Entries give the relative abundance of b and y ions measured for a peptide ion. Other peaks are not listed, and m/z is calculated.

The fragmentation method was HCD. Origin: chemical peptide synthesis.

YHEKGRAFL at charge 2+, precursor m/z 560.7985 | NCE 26
301.130|749 b2+,430.172|233 b3+,479.267|692 y8++,495.251|206 b8++,558.267|63 b4+,563.330|182 y5+,
691.425|273 y6+,820.468|999 y7+

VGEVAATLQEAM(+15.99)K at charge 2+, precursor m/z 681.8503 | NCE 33
147.113|289 y1+,157.097|290 b2+,286.140|999 b3+,294.148|135 y2+,365.185|125 y3+,385.208|218 b4+,
456.245|120 b5+,494.228|141 y4+,527.282|96 b6+,539.284|69 y10++,622.286|214 y5+,632.316|59 y12++,
735.371|233 y6+,836.418|443 y7+,907.455|475 y8+,978.492|583 y9+,1077.561|137 y10+,1263.625|78 y12+

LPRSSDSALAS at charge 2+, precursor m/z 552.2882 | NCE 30
106.050|15 y1+,177.087|248 y2+,211.144|8 b2+,290.171|19 y3+,328.672|7 b6++,367.245|10 b3+,
372.188|20 b7++,407.706|205 b8++,464.248|74 b9++,495.746|4 y10++,499.767|25 b10++,541.309|7 b5+,
656.336|89 b6+,743.368|66 b7+,814.405|999 b8+,893.432|7 y9+,927.489|509 b9+,990.485|14 y10+,
998.527|31 b10+

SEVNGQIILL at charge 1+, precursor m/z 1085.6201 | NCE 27
217.082|78 b2+,316.150|96 b3+,430.193|96 b4+,487.215|136 b5+,615.273|541 b6+,728.357|999 b7+,
841.441|552 b8+,954.525|253 b9+

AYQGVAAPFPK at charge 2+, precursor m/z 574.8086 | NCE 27
147.113|21 y1+,235.108|300 b2+,244.166|262 y2+,315.684|6 y6++,363.166|165 b3+,365.218|12 y7++,
420.188|136 b4+,457.758|196 y9++,488.287|398 y4+,519.256|74 b5+,539.290|51 y10++,559.324|289 y5+,
590.293|34 b6+,630.361|649 y6+,661.330|24 b7+,729.429|162 y7+,758.383|2 b8+,786.451|999 y8+,
905.452|19 b9+,914.509|294 y9+,1002.504|2 b10+

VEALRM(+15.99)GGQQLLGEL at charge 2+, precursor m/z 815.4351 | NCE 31
132.102|61 y1+,229.118|206 b2+,261.145|58 y2+,300.155|365 b3+,318.166|108 y3+,413.239|113 b4+,
431.250|134 y4+,479.742|97 b9++,543.772|999 b10++,569.341|91 b5+,600.314|535 b11++,656.856|39 b12++,
685.366|67 b13++,716.376|62 b6+,773.397|36 b7+,830.419|83 b8+,958.477|216 b9+,1086.536|302 b10+,
1199.620|341 b11+,1217.631|30 y11+,1312.704|139 b12+,1369.726|55 b13+

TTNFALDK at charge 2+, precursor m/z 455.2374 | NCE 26
147.113|79 y1+,203.103|324 b2+,262.140|122 y2+,317.146|25 b3+,375.224|125 y3+,404.714|47 y7++,
446.261|185 y4+,464.214|7 b4+,593.329|282 y5+,707.372|999 y6+,808.420|237 y7+

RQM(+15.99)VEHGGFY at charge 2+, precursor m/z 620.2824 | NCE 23
182.081|24 y1+,285.167|9 b2+,329.150|69 y2+,386.171|12 y3+,399.190|119 b6++,427.701|166 b7++,
432.202|11 b3+,443.193|58 y4+,456.211|378 b8++,529.745|999 b9++,531.271|40 b4+,580.251|78 y5+,
660.313|78 b5+,709.294|16 y6+,797.372|92 b6+,808.362|5 y7+,854.394|13 b7+,911.415|18 b8+,
955.398|3 y8+,1058.484|3 b9+,1083.456|3 y9+

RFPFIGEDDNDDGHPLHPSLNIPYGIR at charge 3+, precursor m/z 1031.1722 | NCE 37
175.119|160 y1+,201.118|36 b3++,304.177|41 b2+,345.224|27 y3+,508.288|30 y4+,548.298|55 b4+,
605.341|183 y5+,661.382|88 b5+,718.425|66 y6+,738.920|62 y13++,808.342|146 b14++,847.446|51 b7+,
856.869|40 b15++,913.411|61 b16++,945.552|42 y8+,962.473|100 b8+,981.940|52 b17++,1032.584|94 y9+,
1077.500|159 b9+,1129.636|999 y10+,1191.543|32 b10+,1266.695|152 y11+,1306.570|101 b11+,1379.779|57 y12+,
1421.597|168 b12+,1476.832|199 y13+,1478.618|185 b13+,1615.677|76 b14+

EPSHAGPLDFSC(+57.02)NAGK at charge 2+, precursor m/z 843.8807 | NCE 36
147.113|361 y1+,204.134|987 y2+,275.171|714 y3+,389.214|415 y4+,451.194|230 b4+,522.231|283 b5+,
549.245|489 y5+,579.252|168 b6+,636.277|606 y6+,687.317|256 y13++,779.359|61 y15++,783.345|704 y7+,
898.372|371 y8+,904.416|202 b9+,1011.456|52 y9+,1051.484|59 b10+,1108.509|519 y10+,1165.531|999 y11+,
1236.568|528 y12+

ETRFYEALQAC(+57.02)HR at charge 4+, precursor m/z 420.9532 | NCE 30
175.119|326 y1+,236.608|19 y3++,272.126|89 y4++,312.178|208 y2+,336.156|233 y5++,349.169|20 b5++,
387.199|25 b3+,392.698|259 y6++,428.216|253 y7++,472.209|364 y3+,484.238|109 y11+++,492.738|91 y8++,
534.267|57 b4+,543.246|999 y4+,671.304|668 y5+,784.388|116 y6+,826.373|24 b6+

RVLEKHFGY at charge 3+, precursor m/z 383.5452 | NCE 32
182.081|999 y1+,239.103|324 y2+,256.177|625 b2+,369.261|401 b3+,382.232|167 b6++,386.171|33 y3+,
455.767|72 b7++,484.277|78 b8++,498.303|567 b4+,523.230|174 y4+,626.398|499 b5+,651.325|81 y5+,
763.457|80 b6+,780.367|32 y6+

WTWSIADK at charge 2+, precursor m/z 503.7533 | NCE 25
147.113|80 y1+,262.140|123 y2+,288.134|414 b2+,333.177|258 y3+,360.190|27 y6++,410.714|13 y7++,
446.261|95 y4+,474.214|9 b3+,533.293|434 y5+,561.246|7 b4+,674.330|7 b5+,719.372|999 y6+,
745.367|1 b6+,820.420|417 y7+